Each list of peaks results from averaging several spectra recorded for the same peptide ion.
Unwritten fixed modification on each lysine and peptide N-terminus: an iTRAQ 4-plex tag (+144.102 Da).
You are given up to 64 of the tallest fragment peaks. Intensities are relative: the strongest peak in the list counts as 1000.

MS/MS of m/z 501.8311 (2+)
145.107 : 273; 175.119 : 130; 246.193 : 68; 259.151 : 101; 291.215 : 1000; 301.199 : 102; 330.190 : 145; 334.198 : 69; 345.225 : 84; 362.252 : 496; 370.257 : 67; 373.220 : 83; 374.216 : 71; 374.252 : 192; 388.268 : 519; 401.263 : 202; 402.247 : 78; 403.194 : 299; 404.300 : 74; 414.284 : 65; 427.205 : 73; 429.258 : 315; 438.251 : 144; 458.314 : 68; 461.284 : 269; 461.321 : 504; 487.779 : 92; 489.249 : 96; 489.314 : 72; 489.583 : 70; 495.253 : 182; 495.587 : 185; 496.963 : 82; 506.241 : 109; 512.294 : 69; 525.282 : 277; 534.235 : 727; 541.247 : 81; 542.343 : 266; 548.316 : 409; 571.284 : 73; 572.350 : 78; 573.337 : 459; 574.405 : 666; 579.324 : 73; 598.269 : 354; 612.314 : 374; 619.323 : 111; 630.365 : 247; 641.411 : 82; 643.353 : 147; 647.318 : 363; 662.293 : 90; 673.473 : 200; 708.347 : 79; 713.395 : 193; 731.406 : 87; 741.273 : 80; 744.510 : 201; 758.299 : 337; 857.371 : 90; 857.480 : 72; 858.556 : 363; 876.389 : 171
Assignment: NAVIVAK
Certainty: 0.99
Backbone bonds with an ion: 6 of 6
Fragment assignments: 291.215 (y1) | 362.252 (y2) | 461.321 (y3) | 574.405 (y4) | 673.473 (y5) | 744.510 (y6) | 259.151 (b1) | 330.190 (b2) | 429.258 (b3) | 542.343 (b4) | 641.411 (b5) | 345.225 (y2-NH3) | 401.263 (a3) | 145.107 (whole tag)

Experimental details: This sample is of Plasmodium falciparum origin. The fragments were produced by HCD.